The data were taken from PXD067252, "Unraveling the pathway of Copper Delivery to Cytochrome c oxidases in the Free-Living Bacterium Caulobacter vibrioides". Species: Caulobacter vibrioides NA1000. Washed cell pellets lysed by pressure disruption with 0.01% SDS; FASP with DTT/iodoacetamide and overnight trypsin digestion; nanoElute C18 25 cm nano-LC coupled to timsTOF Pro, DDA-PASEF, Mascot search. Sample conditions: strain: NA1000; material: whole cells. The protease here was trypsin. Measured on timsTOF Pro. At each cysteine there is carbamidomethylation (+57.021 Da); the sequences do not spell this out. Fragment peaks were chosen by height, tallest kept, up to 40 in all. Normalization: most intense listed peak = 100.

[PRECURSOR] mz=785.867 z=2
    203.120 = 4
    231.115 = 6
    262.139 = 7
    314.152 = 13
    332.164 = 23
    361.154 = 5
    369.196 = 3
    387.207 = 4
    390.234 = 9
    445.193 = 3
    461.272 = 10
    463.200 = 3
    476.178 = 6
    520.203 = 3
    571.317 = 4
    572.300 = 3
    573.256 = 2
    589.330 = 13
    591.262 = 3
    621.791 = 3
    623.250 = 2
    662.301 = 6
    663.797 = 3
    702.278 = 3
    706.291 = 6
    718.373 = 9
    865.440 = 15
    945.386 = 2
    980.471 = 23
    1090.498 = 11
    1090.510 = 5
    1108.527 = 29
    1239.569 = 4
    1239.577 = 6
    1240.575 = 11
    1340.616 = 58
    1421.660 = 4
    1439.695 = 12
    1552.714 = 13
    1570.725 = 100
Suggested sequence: MVTMQDFEQAKDK, 99%
Modifications: none | Molecular formula: C66H107N17O23S2 | Bonds covered: 11 of 12 | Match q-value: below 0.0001 | Taxon: Caulobacter vibrioides | Precursor neutral mass: 1569.719 Da | Residues whose order the peaks leave open: D12-K13
Fragment annotation: 262.139 y2; 390.234 y3; 461.272 y4; 589.330 y5; 718.373 y6; 865.440 y7; 980.471 y8; 1108.527 y9; 1239.569 y10; 1340.616 y11; 1439.695 y12; 231.115 b2; 332.164 b3; 463.200 b4; 591.262 b5; 706.291 b6; 571.317 y5-H2O; 572.300 y5-NH3; 1090.510 y9-H2O; 662.301 y11-NH3++; 1421.660 y12-H2O; 314.152 b3-H2O; 445.193 b4-H2O; 573.256 b5-H2O; 203.120 a2; 1570.725 p; 361.154 TMQ internal; 476.178 TMQD internal; 520.203 QDFE internal